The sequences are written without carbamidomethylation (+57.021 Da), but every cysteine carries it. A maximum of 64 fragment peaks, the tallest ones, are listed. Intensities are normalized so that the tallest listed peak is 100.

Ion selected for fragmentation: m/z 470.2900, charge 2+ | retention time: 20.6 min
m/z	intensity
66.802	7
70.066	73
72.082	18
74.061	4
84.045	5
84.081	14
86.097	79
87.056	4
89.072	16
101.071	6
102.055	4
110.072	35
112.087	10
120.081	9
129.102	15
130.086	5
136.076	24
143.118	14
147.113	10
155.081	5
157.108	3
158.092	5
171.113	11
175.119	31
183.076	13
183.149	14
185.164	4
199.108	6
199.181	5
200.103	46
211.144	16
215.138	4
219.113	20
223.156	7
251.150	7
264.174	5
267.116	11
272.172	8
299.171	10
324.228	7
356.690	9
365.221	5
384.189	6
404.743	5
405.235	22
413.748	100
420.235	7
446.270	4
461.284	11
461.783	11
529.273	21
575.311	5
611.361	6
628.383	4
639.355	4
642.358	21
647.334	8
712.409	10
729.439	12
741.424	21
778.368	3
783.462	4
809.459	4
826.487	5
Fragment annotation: 175.119 = y1, 272.172 = y2, 628.383 = y5, 729.439 = y6, 365.221 = y6 2+, 826.487 = y7, 413.748 = y7 2+, 211.144 = b2, 157.108 = y1-H2O, 158.092 = y1-NH3, 611.361 = y5-NH3, 712.409 = y6-NH3, 809.459 = y7-NH3, 404.743 = y7-H2O 2+, 405.235 = y7-NH3 2+, 183.149 = a2, 461.284 = p-H2O 2+, 171.113 = internal PT-CO, 199.108 = internal PT, 70.066 = imm(P), 74.061 = imm(T), 86.097 = imm(L/I), 112.087 = imm(R-NH3), 461.783 = p-H2O 2+ M+1
Assignment: LPTSIRPR
Estimated confidence: 0.99
Next best: none found
Formula: C41H74N14O11; Precursor mass error: -0.7 ppm; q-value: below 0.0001; From protein: Aminopeptidase (MXAN_6822, Q1CXD4); Taxon: Myxococcus xanthus; Precursor neutral mass: 938.565 Da

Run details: The sample was obtained from Myxococcus xanthus DK 1622. Recorded for this sample: strain: DK1622 derivative. Proteins were subjected to digestion with trypsin. Spectra from Q Exactive.